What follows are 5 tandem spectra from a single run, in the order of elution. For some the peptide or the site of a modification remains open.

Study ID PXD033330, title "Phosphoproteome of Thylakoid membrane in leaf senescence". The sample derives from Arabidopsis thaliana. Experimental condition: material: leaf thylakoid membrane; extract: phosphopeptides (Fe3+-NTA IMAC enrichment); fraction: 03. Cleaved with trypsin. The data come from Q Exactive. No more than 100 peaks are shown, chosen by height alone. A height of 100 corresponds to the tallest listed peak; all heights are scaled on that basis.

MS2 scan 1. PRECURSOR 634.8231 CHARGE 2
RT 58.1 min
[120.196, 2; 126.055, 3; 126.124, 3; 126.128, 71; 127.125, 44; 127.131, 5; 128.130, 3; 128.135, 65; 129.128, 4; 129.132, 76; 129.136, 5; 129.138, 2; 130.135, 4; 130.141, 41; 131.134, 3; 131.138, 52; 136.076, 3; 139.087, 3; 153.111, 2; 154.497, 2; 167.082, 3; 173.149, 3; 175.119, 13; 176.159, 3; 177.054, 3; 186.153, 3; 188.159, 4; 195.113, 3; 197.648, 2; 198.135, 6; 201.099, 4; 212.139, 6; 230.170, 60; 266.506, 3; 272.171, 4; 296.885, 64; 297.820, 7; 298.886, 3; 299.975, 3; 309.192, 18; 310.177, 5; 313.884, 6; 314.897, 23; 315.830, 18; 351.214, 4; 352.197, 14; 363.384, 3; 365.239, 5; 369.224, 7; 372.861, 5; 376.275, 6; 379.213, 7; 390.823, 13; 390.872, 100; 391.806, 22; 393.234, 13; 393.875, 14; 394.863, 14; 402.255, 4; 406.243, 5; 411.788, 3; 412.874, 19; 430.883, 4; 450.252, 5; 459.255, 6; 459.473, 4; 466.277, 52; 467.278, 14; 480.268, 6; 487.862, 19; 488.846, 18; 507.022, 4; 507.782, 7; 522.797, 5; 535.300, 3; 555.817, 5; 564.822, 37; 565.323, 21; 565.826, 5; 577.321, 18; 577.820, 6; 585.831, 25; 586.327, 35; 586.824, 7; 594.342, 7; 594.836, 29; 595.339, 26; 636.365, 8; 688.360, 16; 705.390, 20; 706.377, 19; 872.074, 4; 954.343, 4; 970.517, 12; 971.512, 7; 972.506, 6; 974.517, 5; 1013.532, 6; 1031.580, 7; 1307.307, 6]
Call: (+229.16)-YSRS(+79.97)PPPR
Confidence in the match: almost certain, 99%
Modified residues: a TMT 6/10/11-plex tag on the N-terminus and phosphorylation on S4; Formula: C50[13C]4H87N15[15N]O17P; Theoretical neutral mass: 1267.6277 Da; Bond coverage: 6 of 7; Protein match: Serine/arginine-rich SC35-like splicing factor SCL30A (SCL30A, Q9LHP2); Location: 145-152
Fragment annotation:
tag reporter: 126.124
tag reporter: 126.128
tag reporter: 127.125
tag reporter: 127.131
tag reporter: 128.130
tag reporter: 128.135
tag reporter: 129.128
tag reporter: 129.132
tag reporter: 129.136
tag reporter: 129.138
tag reporter: 130.135
tag reporter: 130.141
tag reporter: 131.134
tag reporter: 131.138
Imm-Y: 136.076
y1: 175.119
whole tag: 230.170
y2: 272.171
y3-H2O: 351.214
y3-NH3: 352.197
a1: 365.239
y3: 369.224
b1: 393.234
b6-H3PO4^2+: 450.252
y4: 466.277
y4 isotope: 467.278
b2: 480.268
y5-H3PO4: 535.300
parent-H3PO4^2+: 585.831
b4-H3PO4: 705.390

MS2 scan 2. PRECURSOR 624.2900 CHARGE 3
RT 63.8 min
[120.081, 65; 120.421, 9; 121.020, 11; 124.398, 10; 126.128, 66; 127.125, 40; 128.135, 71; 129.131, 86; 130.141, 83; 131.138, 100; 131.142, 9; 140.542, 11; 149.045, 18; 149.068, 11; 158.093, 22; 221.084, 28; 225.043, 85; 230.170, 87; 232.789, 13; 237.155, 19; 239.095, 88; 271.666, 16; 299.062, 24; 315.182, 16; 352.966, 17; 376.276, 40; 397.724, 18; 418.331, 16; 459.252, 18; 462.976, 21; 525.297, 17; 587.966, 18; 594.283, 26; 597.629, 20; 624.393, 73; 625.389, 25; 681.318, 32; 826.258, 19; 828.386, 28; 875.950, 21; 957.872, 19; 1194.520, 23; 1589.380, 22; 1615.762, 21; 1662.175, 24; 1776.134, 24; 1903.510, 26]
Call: (+229.16)-SRS(+79.97)SSSAAFSSSASSR
Confidence in the match: more likely than not, 70%
Could also be: (+229.16)-SRSS(+79.97)SSAAFSSSASSR [less likely, 10%]; anything else [less likely, 20%]
These differ only in where the modification sits.
Protein match: (thale cress) hypothetical protein (At1g10140, A0A178WBF3); Location: 52-67
Fragment annotation (best match):
Imm-F: 120.081
tag reporter: 126.128
tag reporter: 127.125
tag reporter: 128.135
tag reporter: 129.131
tag reporter: 130.141
tag reporter: 131.138
tag reporter: 131.142
y1-NH3: 158.093
whole tag: 230.170
b2^2+: 237.155
b3-H3PO4^2+: 271.666
b4-H3PO4^2+: 315.182
y6: 594.283
y7: 681.318
y8: 828.386

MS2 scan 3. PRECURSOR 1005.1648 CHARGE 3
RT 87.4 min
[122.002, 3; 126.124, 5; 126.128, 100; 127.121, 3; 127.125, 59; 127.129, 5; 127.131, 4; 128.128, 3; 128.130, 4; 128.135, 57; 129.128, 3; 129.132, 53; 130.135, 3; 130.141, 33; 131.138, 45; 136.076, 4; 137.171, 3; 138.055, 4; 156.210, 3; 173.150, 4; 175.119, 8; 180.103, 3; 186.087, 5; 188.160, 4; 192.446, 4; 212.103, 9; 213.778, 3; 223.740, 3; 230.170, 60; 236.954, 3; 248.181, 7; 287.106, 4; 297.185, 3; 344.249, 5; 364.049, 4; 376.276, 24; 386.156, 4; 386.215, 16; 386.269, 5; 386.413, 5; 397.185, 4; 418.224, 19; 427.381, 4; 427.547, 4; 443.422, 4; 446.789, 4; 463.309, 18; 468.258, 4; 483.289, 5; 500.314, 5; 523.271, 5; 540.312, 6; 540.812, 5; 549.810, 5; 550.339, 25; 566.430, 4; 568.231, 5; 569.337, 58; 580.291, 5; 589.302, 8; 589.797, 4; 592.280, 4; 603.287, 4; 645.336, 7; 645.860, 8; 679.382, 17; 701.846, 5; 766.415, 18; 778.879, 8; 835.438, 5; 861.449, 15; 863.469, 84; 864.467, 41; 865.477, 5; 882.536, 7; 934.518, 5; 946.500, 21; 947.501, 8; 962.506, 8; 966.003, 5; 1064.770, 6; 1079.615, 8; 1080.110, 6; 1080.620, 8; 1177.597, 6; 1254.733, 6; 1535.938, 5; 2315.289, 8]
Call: (+229.16)-RNS(+79.97)PVVTNPNANSTELM(+15.99)PSESSK(+229.16)
Confidence in the match: about even, 50%
Could also be: (+229.16)-RNSPVVT(+79.97)NPNANSTELM(+15.99)PSESSK(+229.16) [about even, 50%]
These differ only in where the modification sits.
Fragment annotation (best match):
tag reporter: 126.124
tag reporter: 126.128
tag reporter: 127.121
tag reporter: 127.125
tag reporter: 127.129
tag reporter: 127.131
tag reporter: 128.128
tag reporter: 128.130
tag reporter: 128.135
tag reporter: 129.128
tag reporter: 129.132
tag reporter: 130.135
tag reporter: 130.141
tag reporter: 131.138
NA internal: 186.087
NP internal: 212.103
whole tag: 230.170
y1: 376.276
b1: 386.269
NPNA internal: 397.185
y2: 463.309
b2-NH3: 483.289
b2: 500.314
b7-H2O^2+: 523.271
b8-H3PO4^2+: 540.312
b8-H3PO4^2+ isotope: 540.812
y3: 550.339
b3-H3PO4: 569.337
b8-H2O^2+: 580.291
b8^2+: 589.302
b10-H3PO4^2+: 645.860
y4: 679.382
y5: 766.415
b12-NH3^2+: 778.879
y6: 863.469
y6 isotope: 864.467
y6 2nd isotope: 865.477
y7-CH4SO: 946.500
y7-CH4SO isotope: 947.501
b6: 962.506
b8-H3PO4: 1079.615
b8-H3PO4 isotope: 1080.620
b8: 1177.597

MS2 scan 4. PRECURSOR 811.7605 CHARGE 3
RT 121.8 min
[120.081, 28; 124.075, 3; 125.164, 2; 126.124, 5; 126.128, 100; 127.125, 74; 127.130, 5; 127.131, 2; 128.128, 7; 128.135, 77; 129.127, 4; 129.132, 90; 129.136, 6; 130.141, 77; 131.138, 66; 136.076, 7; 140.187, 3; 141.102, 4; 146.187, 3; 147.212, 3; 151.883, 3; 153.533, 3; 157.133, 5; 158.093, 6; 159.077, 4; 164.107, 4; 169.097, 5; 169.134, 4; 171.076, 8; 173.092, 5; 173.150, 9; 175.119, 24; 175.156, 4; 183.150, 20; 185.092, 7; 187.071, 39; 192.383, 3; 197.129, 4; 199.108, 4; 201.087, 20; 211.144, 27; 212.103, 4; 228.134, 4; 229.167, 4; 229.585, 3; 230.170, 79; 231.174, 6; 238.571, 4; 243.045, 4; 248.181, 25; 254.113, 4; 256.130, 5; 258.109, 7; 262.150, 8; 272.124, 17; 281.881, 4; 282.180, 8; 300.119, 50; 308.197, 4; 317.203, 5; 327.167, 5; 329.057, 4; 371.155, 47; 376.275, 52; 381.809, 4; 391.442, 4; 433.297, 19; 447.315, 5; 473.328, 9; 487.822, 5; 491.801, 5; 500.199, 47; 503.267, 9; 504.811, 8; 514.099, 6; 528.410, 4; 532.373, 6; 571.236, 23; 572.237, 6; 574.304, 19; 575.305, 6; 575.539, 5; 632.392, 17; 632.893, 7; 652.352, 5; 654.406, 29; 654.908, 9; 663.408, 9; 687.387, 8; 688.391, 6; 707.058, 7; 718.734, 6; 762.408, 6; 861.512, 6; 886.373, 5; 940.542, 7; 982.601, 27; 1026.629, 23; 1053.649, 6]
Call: (+42.01)-AGEAEALATTAPLAPVT(+79.97)SQRK(+229.16)
Confidence in the match: about even, 60%
Could also be: (+42.01)-AGEAEALATTAPLAPVTS(+79.97)QRK(+229.16) [less likely, 30%]
These differ only in where the modification sits.
Protein match: Probable peroxygenase 3 (PXG3, O22788); Location: 2-22
Fragment annotation (best match):
tag reporter: 126.124
tag reporter: 126.128
tag reporter: 127.125
tag reporter: 127.130
tag reporter: 127.131
tag reporter: 128.128
tag reporter: 128.135
tag reporter: 129.127
tag reporter: 129.132
tag reporter: 129.136
tag reporter: 130.141
tag reporter: 131.138
b2: 171.076
whole tag: 230.170
whole tag isotope: 231.174
GEA internal: 258.109
a3: 272.124
APL internal: 282.180
b3: 300.119
b4: 371.155
y1: 376.275
b5: 500.199
y2: 532.373
b6: 571.236
b6 isotope: 572.237
y10-H3PO4^2+: 654.406
y10-H3PO4^2+ isotope: 654.908
y7-H3PO4: 1026.629

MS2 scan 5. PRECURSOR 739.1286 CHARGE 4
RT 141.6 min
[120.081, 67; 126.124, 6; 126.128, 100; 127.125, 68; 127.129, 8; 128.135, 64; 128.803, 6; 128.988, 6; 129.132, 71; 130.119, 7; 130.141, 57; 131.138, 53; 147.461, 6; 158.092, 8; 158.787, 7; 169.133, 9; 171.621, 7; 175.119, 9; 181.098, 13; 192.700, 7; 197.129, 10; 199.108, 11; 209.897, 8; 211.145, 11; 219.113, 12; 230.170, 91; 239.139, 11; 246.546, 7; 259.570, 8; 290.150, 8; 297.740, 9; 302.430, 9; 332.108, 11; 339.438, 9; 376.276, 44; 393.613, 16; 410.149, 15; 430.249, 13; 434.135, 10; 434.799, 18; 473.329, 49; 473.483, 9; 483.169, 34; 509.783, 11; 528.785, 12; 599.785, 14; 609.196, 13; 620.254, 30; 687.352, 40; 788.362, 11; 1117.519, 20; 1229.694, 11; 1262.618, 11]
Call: (+229.16)-AEQEVSEDIFAAVT(+79.97)PTADPVTPK(+229.16)
Confidence in the match: less likely, 30%
Could also be: (+229.16)-AEQEVSEDIFAAVTPTADPVT(+79.97)PK(+229.16) [less likely, 20%]; (+229.16)-AEQEVSEDIFAAVTPT(+79.97)ADPVTPK(+229.16) [less likely, 5%]; anything else [about even, 45%]
These differ only in where the modification sits.
Fragment annotation (best match):
Imm-F: 120.081
tag reporter: 126.124
tag reporter: 126.128
tag reporter: 127.125
tag reporter: 127.129
tag reporter: 128.135
tag reporter: 129.132
tag reporter: 130.141
tag reporter: 131.138
whole tag: 230.170
FAA internal: 290.150
SED internal: 332.108
y1: 376.276
b2: 430.249
y2: 473.329
b4: 687.352
b8: 1117.519
y21^2+: 1262.618